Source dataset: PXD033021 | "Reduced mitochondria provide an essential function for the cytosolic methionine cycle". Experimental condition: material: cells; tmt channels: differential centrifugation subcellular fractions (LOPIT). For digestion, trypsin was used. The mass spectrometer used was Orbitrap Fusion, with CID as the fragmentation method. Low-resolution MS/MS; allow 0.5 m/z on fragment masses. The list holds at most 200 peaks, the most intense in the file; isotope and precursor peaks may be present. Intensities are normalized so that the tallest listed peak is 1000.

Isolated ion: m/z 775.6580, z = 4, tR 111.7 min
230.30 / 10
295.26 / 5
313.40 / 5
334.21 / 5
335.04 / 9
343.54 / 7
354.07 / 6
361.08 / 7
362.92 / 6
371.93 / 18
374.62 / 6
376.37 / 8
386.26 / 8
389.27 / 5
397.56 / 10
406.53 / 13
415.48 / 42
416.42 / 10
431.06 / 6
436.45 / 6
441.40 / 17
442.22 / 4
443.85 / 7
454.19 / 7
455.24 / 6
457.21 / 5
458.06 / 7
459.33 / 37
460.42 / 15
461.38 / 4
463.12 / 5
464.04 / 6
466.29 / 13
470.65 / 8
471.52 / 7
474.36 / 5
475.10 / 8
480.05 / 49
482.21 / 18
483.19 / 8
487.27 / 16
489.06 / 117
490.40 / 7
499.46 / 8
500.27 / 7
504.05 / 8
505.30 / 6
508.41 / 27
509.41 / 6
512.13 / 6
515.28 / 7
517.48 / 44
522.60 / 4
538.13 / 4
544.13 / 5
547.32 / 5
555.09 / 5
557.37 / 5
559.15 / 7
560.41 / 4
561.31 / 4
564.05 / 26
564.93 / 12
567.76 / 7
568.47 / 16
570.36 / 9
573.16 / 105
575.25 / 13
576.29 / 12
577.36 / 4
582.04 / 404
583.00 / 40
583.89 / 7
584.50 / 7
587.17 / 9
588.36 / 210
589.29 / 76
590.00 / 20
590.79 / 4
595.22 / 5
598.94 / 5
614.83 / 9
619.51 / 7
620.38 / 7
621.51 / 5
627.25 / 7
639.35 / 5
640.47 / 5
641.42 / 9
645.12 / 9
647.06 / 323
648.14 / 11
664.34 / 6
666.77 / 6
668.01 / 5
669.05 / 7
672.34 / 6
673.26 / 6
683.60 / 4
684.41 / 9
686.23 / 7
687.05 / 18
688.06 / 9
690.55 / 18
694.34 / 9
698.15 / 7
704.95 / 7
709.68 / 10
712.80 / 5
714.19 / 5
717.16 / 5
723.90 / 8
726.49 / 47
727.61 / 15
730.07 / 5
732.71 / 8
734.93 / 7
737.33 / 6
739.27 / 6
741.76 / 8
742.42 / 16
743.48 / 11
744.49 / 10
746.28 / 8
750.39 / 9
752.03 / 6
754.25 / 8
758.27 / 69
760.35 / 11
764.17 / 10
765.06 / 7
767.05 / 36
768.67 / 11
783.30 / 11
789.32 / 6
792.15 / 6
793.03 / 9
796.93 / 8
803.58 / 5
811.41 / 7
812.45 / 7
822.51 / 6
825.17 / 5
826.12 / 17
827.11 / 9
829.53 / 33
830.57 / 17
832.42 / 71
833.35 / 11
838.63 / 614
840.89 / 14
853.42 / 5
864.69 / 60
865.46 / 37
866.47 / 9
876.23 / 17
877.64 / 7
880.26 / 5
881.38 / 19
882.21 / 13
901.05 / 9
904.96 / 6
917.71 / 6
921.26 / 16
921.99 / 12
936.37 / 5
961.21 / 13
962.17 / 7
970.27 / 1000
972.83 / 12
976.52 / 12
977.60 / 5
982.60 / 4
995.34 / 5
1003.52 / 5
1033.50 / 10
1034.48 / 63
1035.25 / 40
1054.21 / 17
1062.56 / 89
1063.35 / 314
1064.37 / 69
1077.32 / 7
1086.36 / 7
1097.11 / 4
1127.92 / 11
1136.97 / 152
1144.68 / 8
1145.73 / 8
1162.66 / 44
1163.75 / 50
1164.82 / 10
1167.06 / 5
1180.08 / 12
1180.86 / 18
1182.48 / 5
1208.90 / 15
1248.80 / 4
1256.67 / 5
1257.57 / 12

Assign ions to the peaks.
| m/z | ion |
|---|---|
| 582.04 | b9++ |
| 647.06 | y17+++ |
| 588.36 | b3+ |
| 489.06 | b7++ |
| 1062.56 | y19++ |
| 589.29 | b3+ isotope |
| 864.69 | y15++ |
| 726.49 | y13++ |
| 1162.66 | b9+ |
| 517.48 | b8++ |
| 415.48 | b6++ |
| 459.33 | b2+ |
| 829.53 | b6+ |
| 830.57 | b6+ isotope |
| 460.42 | b2+ isotope |

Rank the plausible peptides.
TK(+229.16)EPGSFGEPLYLDVAATIQNAHQQR - firm, 99%